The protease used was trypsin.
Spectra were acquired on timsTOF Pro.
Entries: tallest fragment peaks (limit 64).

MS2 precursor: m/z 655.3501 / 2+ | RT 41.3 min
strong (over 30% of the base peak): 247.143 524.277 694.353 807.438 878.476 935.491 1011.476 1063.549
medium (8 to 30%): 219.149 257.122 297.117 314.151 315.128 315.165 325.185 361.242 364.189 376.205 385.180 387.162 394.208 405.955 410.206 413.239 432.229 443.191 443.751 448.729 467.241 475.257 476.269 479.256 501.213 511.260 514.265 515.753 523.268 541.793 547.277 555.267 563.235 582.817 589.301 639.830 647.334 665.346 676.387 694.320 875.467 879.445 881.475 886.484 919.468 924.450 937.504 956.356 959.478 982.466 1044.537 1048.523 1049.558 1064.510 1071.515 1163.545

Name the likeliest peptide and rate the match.
FVQGAISQQGFK (prob. 0.99)

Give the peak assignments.
219.149  a2
247.143  b2
257.122  internal-QGA
432.229  b4
479.256  y4
523.268  y10-H2O++
694.353  y6
807.438  y7
878.476  y8
935.491  y9
959.478  b9
1063.549  y10

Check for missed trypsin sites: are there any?
No missed cleavages.

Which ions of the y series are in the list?
y4, y6, y7, y8, y9 and y10.